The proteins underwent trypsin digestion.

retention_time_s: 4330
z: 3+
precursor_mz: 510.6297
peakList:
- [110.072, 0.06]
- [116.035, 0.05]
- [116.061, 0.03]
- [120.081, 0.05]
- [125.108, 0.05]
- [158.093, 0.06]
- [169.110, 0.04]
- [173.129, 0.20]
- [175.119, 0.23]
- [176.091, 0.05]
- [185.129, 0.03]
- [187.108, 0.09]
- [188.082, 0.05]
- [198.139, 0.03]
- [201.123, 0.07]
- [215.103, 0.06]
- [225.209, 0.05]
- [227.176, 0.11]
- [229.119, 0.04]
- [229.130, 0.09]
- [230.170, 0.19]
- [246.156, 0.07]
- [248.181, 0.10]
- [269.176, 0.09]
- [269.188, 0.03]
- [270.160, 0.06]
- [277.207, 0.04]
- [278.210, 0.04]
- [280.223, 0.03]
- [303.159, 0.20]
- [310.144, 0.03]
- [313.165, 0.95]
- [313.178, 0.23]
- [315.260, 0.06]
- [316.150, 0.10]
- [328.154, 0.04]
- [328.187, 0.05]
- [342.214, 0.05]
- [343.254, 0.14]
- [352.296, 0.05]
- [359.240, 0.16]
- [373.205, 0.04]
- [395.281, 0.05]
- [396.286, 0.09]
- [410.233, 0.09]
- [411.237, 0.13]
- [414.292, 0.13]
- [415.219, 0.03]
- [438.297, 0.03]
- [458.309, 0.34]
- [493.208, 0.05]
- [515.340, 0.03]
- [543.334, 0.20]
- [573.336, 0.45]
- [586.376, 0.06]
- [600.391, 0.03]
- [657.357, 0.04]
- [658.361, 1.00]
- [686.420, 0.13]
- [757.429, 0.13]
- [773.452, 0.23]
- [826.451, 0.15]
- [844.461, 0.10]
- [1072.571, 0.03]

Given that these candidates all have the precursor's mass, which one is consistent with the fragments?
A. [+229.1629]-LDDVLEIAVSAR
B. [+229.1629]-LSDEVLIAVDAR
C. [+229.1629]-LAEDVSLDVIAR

The peptide is [+229.1629]-LAEDVSLDVIAR (C). b and y ion matches: 3 for A, 3 for B and 14 for C.

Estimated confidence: confident, 99%
Ions assigned:
- b_4, 658.361
- y_5, 573.336
- y_4, 458.309
- y_1, 175.119
- y_7, 773.452
- b_3, 543.334
- internal-SL-CO, 173.129
- cleaved tag, 230.170
- y_3, 359.240
- b_6-H2O, 826.451
- b_1, 343.254
- b_5, 757.429
- y_6, 686.420
- b_2, 414.292
- internal-SLD, 316.150
- b_6, 844.461
- internal-VS, 187.108
- b_2-H2O, 396.286
- y_2-NH3, 229.130
- internal-SL, 201.123
- y_2, 246.156
- internal-DV, 215.103
- a_1, 315.260
- y_1-NH3, 158.093
- internal-LDV, 328.187
- y_3-NH3, 342.214
- internal-LD, 229.119
- a_3, 515.340
- internal-IA, 185.129
- internal-DVSL, 415.219
- b_8, 1072.571